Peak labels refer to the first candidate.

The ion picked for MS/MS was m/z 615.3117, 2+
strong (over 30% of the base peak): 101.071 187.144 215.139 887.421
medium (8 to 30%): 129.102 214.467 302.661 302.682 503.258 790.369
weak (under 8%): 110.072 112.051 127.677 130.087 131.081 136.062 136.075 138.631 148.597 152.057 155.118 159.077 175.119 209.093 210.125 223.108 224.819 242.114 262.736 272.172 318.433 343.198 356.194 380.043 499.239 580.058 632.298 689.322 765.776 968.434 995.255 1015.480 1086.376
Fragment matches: 175.119 -> y1, 272.172 -> y2, 503.258 -> y5, 632.298 -> y6, 689.322 -> y7, 790.369 -> y8, 887.421 -> y9, 1015.480 -> y10, 215.139 -> b2, 343.198 -> b3, 499.239 -> y10-H2O^2+, 187.144 -> a2, 131.081 -> internal TG-CO, 159.077 -> internal TG, 101.071 -> Q immonium
Putative peptide: TIQPTGEGSSPR [confident, 99%]
PTMs: none; Calculated monoisotopic mass: 1228.6048 Da; Explained intensity: 71%; Backbone bonds with an ion: 8 of 11; Measured neutral mass: 1228.609 Da; Order not fixed by the main ion series: T1-I2, G8-S10

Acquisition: Faecal microbial cells extracted in phosphate/Tween buffer, SDS lysis with bead beating, acetone/methanol precipitation, LysC/trypsin digestion, C18 StageTips; EASY-nLC 1200 with 20 cm C18 column, 113 min gradient, Q Exactive HF top-12 DDA with HCD. Recorded for this sample: organism: mouse gut metagenome; material: faeces. The digesting enzyme was trypsin. Precursors were fragmented using HCD; instrument: Q Exactive HF.